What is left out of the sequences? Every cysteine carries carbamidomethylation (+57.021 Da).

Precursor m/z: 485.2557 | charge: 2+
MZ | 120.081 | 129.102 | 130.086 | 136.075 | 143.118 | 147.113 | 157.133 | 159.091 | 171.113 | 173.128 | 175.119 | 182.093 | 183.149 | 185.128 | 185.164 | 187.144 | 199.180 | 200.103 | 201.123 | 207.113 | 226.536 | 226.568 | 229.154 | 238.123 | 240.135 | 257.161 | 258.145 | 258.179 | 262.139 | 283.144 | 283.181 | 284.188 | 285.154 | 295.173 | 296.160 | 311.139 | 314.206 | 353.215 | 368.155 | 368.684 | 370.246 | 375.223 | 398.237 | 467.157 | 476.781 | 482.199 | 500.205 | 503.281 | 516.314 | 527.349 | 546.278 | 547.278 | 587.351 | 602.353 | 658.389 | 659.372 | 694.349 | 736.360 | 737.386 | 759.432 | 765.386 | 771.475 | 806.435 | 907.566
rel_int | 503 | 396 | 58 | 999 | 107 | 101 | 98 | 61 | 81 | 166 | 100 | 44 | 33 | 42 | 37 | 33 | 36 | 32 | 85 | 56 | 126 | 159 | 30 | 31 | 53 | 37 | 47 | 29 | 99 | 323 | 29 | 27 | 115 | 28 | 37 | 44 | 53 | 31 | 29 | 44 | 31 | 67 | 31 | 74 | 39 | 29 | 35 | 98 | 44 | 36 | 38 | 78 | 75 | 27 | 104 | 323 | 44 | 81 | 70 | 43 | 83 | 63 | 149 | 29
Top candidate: YFGVGAIDK - 0.99
Theoretical neutral mass: 968.4967 Da; Precursor error: +0.1 ppm; Intensity explained: 57%; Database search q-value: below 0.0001; Specificity: one end was not made by the enzyme; Stretches of unproven order: G5-A6
Peak identities: 120.081 [imm. F]; 129.102 [y1-H2O]; 130.086 [y1-NH3]; 136.075 [imm. Y]; 147.113 [y1]; 157.133 [internal AI-CO]; 185.128 [internal AI]; 262.139 [y2]; 283.144 [a2]; 285.154 [internal GVGA]; 311.139 [b2]; 368.155 [b3]; 375.223 [y3]; 503.281 [y5]; 602.353 [y6]; 659.372 [y7]; 806.435 [y8]

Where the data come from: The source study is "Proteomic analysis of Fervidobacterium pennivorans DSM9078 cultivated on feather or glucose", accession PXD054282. Organism(s): Fervidobacterium pennivorans DSM 9078. Recorded for this sample: strain: DSM 9078; genome: CP003260. The proteins were cleaved with trypsin. Acquisition was done on Orbitrap Exploris 480.